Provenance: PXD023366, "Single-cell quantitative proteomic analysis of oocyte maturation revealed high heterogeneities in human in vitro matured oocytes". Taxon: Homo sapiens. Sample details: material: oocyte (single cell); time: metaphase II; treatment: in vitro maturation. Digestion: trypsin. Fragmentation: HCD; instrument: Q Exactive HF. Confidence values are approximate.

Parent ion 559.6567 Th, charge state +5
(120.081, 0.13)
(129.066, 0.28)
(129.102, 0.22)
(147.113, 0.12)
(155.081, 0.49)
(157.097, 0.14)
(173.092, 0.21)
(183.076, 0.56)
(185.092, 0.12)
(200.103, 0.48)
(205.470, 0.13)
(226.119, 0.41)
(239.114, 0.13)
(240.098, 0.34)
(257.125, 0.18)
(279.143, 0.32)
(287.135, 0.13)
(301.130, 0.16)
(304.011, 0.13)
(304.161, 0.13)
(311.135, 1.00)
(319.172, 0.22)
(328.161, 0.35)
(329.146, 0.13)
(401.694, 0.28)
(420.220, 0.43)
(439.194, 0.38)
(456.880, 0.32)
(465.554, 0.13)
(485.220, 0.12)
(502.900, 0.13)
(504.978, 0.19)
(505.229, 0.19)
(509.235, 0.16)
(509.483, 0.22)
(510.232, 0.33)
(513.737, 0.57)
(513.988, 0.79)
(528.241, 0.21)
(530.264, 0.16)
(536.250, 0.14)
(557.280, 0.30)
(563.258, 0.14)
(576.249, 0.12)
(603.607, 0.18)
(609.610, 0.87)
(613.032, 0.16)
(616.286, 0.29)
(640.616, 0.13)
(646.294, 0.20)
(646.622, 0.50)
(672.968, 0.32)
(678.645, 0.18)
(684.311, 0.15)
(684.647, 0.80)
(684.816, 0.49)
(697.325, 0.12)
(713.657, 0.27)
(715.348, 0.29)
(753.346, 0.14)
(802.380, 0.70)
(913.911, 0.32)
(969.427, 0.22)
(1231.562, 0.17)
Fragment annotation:
- y3 +GSR, 319.172
- y4 +T, 420.220
- y5 +H, 557.280
- y5²⁺, 279.143
- y7 +GT, 715.348
- y8 +S, 802.380
- y8²⁺, 401.694
- y11²⁺ +TGV, 530.264
- y13 +GD, 1231.562
- y13²⁺, 616.286
- y14²⁺ +H, 684.816
- y14³⁺, 456.880
- y15²⁺ +H, 753.346
- y16³⁺ +T, 536.250
- y18²⁺ +GY, 913.911
- y18³⁺, 609.610
- y20³⁺ +PQ, 684.647
- y21³⁺ +S, 713.657
- b3 +EAQ, 329.146
- b5 +QA, 528.241
- y19-NH3²⁺, 969.427
- b2-H2O, 183.076
- b3-H2O, 311.135
- b4-H2O, 439.194
- b5-H2O, 510.232
- a2, 173.092
- internal GV-CO, 129.102
- internal GV, 157.097
- internal SP, 185.092
- internal AQ, 200.103
- internal PQ, 226.119
- internal TH, 239.114
- internal QQ, 257.125
- internal AQS, 287.135
- internal AQQ, 328.161
- internal PQGYTH, 684.311
Candidates:
- EAQQAQSPQGYTHHGDTGVSGTHTGSR | 0.99
Chemical formula: C113H172N40O44 | Bond coverage: 15 of 26 | From protein: Wee1-like protein kinase 2 (WEE2, P0C1S8) | Protein's organism: Homo sapiens | Neutral mass: 2793.247 Da | Order not shown by the fragments: E1-Q3, Q4-A5, P8-Q9, G10-Y11, G15-D16, T17-V19, G21-T22, G25-R27